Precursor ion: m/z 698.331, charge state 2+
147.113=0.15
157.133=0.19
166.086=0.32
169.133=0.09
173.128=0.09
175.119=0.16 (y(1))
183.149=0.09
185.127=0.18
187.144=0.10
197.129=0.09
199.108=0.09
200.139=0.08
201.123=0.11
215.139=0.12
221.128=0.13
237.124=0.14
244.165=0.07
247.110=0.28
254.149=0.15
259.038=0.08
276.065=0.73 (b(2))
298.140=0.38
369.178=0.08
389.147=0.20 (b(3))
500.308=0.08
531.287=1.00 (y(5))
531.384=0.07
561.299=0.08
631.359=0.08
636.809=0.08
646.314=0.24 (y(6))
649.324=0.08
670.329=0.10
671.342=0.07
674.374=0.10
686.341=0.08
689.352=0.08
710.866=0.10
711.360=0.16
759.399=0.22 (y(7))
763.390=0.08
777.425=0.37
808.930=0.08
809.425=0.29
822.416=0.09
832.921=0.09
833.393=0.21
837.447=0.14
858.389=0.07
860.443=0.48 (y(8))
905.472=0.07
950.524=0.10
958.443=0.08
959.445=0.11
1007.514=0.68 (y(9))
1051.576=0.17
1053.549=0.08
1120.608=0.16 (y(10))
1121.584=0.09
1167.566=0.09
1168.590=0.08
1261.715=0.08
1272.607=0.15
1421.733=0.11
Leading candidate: DC[+57.0215]IFTIDPSTAR
Chance of being right: 99%
Calculated monoisotopic mass: 1394.6500 Da | Order not shown by the fragments: D1-C2, P8-A11

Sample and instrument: Material from Cricetulus griseus was analysed. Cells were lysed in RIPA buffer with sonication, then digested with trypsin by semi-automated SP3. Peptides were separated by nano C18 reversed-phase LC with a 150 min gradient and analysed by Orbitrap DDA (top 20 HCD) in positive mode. Sample conditions: strain: CHO-K1 (monoclonal antibody producing); material: cells; medium: SFM-II; treatment: temperature shift to 31 °C. Proteolytic enzyme: trypsin. Spectra were recorded on Orbitrap Eclipse using HCD fragmentation.